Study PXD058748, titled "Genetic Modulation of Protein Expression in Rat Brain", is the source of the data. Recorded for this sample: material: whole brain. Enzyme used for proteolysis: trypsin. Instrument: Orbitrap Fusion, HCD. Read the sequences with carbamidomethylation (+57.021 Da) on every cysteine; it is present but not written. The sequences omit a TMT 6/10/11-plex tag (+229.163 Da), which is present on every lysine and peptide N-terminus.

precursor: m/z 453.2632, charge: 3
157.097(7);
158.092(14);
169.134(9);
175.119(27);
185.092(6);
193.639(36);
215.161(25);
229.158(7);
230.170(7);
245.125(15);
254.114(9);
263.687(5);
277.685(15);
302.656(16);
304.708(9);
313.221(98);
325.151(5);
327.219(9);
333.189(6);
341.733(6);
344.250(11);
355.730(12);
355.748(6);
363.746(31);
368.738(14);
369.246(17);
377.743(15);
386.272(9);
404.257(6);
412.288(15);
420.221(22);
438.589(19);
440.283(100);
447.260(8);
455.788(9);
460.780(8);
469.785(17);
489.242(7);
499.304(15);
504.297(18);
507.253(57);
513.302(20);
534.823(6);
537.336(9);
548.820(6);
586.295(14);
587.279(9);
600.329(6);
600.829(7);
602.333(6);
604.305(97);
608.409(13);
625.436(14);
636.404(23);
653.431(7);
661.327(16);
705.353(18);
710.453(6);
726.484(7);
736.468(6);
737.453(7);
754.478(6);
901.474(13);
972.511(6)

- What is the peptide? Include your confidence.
  RAPVTPSSASR
How sure: confident

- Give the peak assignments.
  157.097  internal-PS-CO
158.092  y(1)-NH3+
175.119  y(1)+
185.092  internal-PS
193.639  b(1)++
229.158  b(2)++
230.170  whole tag
245.125  y(2)-NH3+
277.685  b(3)++
302.656  y(6)++
327.219  b(4)++
333.189  y(3)+
368.738  b(5)-H2O++
377.743  b(5)++
386.272  b(1)+
420.221  y(4)+
440.283  b(2)-NH3+
447.260  prec-H2O+++
460.780  b(7)-H2O++
469.785  b(7)++
489.242  y(5)-H2O+
504.297  b(8)-H2O++
507.253  y(5)+
513.302  b(8)++
537.336  b(3)-NH3+
548.820  b(9)++
586.295  y(6)-H2O+
587.279  y(6)-NH3+
604.305  y(6)+
625.436  a(4)+
636.404  b(4)-NH3+
653.431  b(4)+
705.353  y(7)+
726.484  a(5)+
736.468  b(5)-H2O+
737.453  b(5)-NH3+
754.478  b(5)+
901.474  y(9)+
972.511  y(10)+

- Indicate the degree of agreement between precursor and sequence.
  Theory gives m/z 453.2632; the error is then +0.1 ppm.

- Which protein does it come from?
  Disco-interacting protein 2 homolog C (Dip2c, D3ZZB0), residues 119 to 129.